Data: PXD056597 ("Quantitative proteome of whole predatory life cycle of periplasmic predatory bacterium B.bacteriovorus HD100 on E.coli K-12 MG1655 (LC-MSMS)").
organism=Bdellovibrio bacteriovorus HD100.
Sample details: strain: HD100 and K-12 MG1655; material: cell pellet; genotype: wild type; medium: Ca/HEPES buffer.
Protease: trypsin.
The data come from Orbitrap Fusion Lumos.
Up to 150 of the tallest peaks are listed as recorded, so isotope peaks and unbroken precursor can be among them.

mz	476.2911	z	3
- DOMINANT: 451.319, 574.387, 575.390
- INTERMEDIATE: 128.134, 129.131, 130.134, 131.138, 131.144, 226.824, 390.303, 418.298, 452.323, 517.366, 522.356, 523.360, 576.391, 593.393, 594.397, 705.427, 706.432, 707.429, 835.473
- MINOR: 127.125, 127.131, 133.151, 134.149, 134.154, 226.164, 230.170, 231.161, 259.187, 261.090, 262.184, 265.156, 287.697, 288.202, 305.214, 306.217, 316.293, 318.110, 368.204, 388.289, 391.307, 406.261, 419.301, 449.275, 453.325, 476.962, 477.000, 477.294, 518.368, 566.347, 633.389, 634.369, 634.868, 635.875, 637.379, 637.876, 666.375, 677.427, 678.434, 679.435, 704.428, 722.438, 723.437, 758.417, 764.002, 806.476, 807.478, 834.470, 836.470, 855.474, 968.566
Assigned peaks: 451.319 -> y1+; 226.164 -> y1++; 522.356 -> y2+; 593.393 -> y3+; 722.438 -> y4+; 418.298 -> b1+; 517.366 -> b2+; 574.387 -> b3+; 705.427 -> b4+; 834.470 -> b5+; 704.428 -> y4-H2O+; 835.473 -> y5-H2O+; 390.303 -> a1+; 806.476 -> a5+; 261.090 -> internal-ME; 318.110 -> internal-GME; 305.214 -> whole tag; 127.125 -> reporter ion; 127.131 -> reporter ion; 128.134 -> reporter ion; 129.131 -> reporter ion; 130.134 -> reporter ion; 131.138 -> reporter ion; 131.144 -> reporter ion; 133.151 -> reporter ion; 134.149 -> reporter ion; 134.154 -> reporter ion; 306.217 -> whole tag isotope; 391.307 -> a1+ isotope; 419.301 -> b1+ isotope; 452.323 -> y1+ isotope; 453.325 -> y1+ 2nd isotope; 518.368 -> b2+ isotope; 523.360 -> y2+ isotope; 575.390 -> b3+ isotope; 576.391 -> b3+ 2nd isotope; 594.397 -> y3+ isotope; 807.478 -> a5+ isotope; 836.470 -> y5-H2O+ isotope
Interpretation: (tmtpro)-LVGMEAAK(tmtpro) (99%)
PTMs: a TMTpro tag on the N-terminus and a TMTpro tag on K8 | Chemical formula: C51[13C]14H113N11[15N]4O17S | Precursor error: +0.3 ppm | Matched intensity: 77% | Bonds covered: 7 of 7 | Source protein: Large ribosomal subunit protein uL18 (rplR, Q6MJ28) | Position in protein: 77-84 | Order not fixed by the main ion series: none